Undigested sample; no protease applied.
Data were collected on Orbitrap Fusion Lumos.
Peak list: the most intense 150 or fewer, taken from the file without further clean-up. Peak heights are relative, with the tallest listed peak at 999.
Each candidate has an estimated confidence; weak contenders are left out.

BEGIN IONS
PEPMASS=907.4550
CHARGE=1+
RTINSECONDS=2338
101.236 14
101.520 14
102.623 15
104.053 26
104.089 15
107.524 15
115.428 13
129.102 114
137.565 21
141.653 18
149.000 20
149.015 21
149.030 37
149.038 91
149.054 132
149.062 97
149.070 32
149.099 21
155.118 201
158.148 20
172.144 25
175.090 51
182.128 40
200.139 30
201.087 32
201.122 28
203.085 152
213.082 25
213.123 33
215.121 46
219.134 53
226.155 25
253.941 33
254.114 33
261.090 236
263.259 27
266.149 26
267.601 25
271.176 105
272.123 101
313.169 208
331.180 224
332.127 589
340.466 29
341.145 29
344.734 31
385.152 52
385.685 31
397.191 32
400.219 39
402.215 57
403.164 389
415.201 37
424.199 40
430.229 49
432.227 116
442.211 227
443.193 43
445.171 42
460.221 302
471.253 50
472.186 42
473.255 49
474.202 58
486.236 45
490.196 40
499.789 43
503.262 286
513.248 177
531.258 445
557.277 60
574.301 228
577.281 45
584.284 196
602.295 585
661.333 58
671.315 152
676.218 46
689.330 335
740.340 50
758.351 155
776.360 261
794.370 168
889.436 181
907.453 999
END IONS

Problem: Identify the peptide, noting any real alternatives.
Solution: KAMEAASSL, 0.99

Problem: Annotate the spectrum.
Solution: 104.053 (immonium M), 172.144 (a2), 175.090 (AM-CO internal), 200.139 (b2), 201.087 (EA internal), 201.122 (y2-H2O), 203.085 (AM internal), 219.134 (y2), 254.114 (EAA-H2O internal), 261.090 (ME internal), 272.123 (EAA internal), 331.180 (b3), 332.127 (AME internal), 403.164 (AMEA internal), 430.229 (y5-H2O), 432.227 (a4), 442.211 (b4-H2O), 443.193 (b4-NH3), 460.221 (b4), 503.262 (a5), 513.248 (b5-H2O), 531.258 (b5), 574.301 (a6), 577.281 (y6), 584.284 (b6-H2O), 602.295 (b6), 661.333 (a7), 671.315 (b7-H2O), 689.330 (b7), 758.351 (b8-H2O), 776.360 (b8), 889.436 (parent-H2O), 907.453 (parent)

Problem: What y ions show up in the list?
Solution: y2 and y6.